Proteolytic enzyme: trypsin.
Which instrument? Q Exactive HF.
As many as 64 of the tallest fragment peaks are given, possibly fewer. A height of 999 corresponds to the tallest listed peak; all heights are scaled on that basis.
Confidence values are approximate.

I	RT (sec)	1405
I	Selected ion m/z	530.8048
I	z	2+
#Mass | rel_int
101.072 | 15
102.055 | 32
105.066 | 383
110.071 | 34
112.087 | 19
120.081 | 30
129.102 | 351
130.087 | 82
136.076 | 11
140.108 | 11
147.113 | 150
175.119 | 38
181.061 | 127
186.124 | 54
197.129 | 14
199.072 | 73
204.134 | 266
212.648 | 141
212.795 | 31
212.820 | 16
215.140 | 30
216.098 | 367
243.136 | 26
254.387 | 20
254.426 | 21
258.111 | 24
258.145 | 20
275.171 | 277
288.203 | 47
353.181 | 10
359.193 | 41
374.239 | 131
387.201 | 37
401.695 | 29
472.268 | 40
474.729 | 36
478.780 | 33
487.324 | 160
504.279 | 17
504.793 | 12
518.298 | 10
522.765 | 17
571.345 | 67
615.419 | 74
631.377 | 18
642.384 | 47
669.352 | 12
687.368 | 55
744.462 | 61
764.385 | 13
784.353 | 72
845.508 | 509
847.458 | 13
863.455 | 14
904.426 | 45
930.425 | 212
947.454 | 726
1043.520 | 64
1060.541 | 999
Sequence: SQTEKLVAGK 99%
Molecular formula: C45H81N13O16
Monoisotopic mass: 1059.5924 Da
Precursor error: +2.5 ppm
Ion assignments:
845.508 y8+
216.098 b2+
129.102 y1-H2O+
275.171 y3+
204.134 y2+
487.324 y5+
147.113 y1+
374.239 y4+
130.087 y1-NH3+
615.419 y6+
199.072 b2-NH3+
744.462 y7+
687.368 b6+
186.124 y2-H2O+
359.193 int TEK
102.055 immonium E
258.145 y3-NH3+
101.072 immonium Q
669.352 b6-H2O+